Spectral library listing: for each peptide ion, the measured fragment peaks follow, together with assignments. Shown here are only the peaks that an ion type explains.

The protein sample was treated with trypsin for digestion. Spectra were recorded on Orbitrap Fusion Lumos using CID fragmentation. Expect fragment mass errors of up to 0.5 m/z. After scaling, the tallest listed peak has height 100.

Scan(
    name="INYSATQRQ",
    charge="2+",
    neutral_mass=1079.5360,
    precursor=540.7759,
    x=np.array([934.33,853.28,778.26,690.13,603.06,531.86,484.19,478.06,461.22,431.11,427.15,418.11,391.04,303.04,228.19]),
    y=np.array([25,70,7,42,25,100,9,6,6,13,8,4,18,11,29]),
    assignment=["b8","y7","b7","y6","y5","p-H2O²⁺","y8²⁺","b4","b4-NH3","y3","y7²⁺","y7-H2O²⁺","b3","y2","b2"]
)
Certainty: 0.99

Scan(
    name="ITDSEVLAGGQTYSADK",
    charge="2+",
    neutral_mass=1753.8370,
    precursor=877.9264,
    x=np.array([1608.61,1493.53,1335.58,1317.52,1209.57,1172.49,1110.56,1071.35,997.27,943.45,926.29,886.26,869.04,830.22,829.24,812.40,811.26,758.24,740.14,730.13,684.16,645.13,627.07,583.04,546.04,420.15]),
    y=np.array([5,5,13,5,17,3,40,7,51,4,100,4,22,3,34,7,14,17,6,3,9,16,7,6,4,13]),
    assignment=["b16","b15","b13","b13-H2O","y12","b12","y11","b11","y10","b10","y9","b9","p-H2O²⁺","b8 13C","b8","b8-H2O 13C","b8-H2O","b7","b7-H2O","a7","y6","b6","b6-H2O","y5","b5","y4"]
)
Certainty: 0.99

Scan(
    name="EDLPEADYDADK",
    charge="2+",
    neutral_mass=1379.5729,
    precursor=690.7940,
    x=np.array([1024.44,1023.27,926.16,915.20,797.14,770.06,752.26,726.10,681.48,637.00,611.05,583.89,568.52,566.18,512.14,448.12,358.08,339.98]),
    y=np.array([5,68,6,3,16,3,3,21,8,8,9,8,13,5,100,7,7,4]),
    assignment=["y9 13C","y9","y8","b8-H2O","y7","b7","b7-H2O","y6","p-H2O²⁺","b6-H2O","y5","b5","y10²⁺","b5-H2O","y9²⁺","y4","b3","b3-H2O"]
)
Certainty: 0.99

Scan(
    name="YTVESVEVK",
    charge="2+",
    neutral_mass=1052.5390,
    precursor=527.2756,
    x=np.array([907.21,890.37,889.22,808.21,790.38,789.24,690.22,561.14,518.08,493.04,474.12,395.30,375.10,346.09,265.12,247.09,246.14]),
    y=np.array([6,11,4,7,8,100,33,22,57,10,5,10,4,17,28,10,6]),
    assignment=["b8","y8","b8-H2O","b7","y7 13C","y7","y6","y5","p-H2O²⁺","b4","y4","y7²⁺","y3","b3-H2O or y6²⁺","b2","b2-H2O","y2"]
)
Certainty: 0.99

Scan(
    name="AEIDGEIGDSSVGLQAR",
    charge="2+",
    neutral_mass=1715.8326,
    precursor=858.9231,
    x=np.array([1343.65,1288.56,1231.38,1173.33,1155.27,1102.55,989.32,932.26,849.84,823.18,817.11,758.68,730.37,728.01,710.11,643.10,615.10,544.16,487.19,486.16,374.23]),
    y=np.array([14,13,20,30,26,32,100,17,29,9,27,11,21,48,11,17,20,69,16,10,18]),
    assignment=["b14","y13","y12","b12","b12-H2O","y11","y10","y9","p-H2O²⁺","y16²⁺","y8","y15²⁺","y7","b7","b7-H2O","y6","b6","y5","y4","b5","y3"]
)
Certainty: 0.99